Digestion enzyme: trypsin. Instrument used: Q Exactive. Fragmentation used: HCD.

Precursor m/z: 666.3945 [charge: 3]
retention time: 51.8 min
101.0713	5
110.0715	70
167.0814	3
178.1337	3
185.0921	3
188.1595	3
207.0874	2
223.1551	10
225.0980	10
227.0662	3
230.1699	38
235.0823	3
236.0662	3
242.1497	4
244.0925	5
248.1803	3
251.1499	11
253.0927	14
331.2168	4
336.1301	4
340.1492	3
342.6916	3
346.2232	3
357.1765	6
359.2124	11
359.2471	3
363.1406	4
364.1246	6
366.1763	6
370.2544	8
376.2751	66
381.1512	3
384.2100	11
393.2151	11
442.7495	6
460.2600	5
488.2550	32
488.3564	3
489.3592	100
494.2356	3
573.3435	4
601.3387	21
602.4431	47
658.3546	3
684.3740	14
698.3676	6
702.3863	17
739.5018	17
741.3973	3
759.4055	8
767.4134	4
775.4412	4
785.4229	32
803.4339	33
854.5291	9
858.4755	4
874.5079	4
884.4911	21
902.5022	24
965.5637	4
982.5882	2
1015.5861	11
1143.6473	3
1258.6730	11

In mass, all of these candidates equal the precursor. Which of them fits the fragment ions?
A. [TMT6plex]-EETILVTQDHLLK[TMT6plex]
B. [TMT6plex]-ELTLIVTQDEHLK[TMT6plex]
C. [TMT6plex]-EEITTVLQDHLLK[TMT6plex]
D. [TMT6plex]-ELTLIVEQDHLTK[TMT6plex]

Result: C, [TMT6plex]-EEITTVLQDHLLK[TMT6plex]. b and y ions matched to peaks: 14 for A, 4 for B, 17 for C and 3 for D.

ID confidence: 0.99
Identified fragments: 376.2751: y1; 489.3592: y2; 602.4431: y3; 739.5018: y4; 370.2544: y4^2+; 854.5291: y5; 982.5882: y6; 359.2124: b1; 488.2550: b2; 601.3387: b3; 702.3863: b4; 803.4339: b5; 902.5022: b6; 1015.5861: b7; 1143.6473: b8; 1258.6730: b9; 698.3676: b10^2+; 359.2471: y1-17; 965.5637: y6-17; 684.3740: b4-18; 785.4229: b5-18; 884.4911: b6-18; 331.2168: a1; 460.2600: a2; 573.3435: a3; 775.4412: a5; 874.5079: a6; 223.1551: int HL-28; 225.0980: int DH-28; 242.1497: int LQ; 244.0925: int QD; 251.1499: int HL; 253.0927: int DH; 357.1765: int LQD; 366.1763: int DHL; 381.1512: int QDH; 494.2356: int LQDH; 101.0713: immonium Q; 110.0715: immonium H; 230.1699: intact tag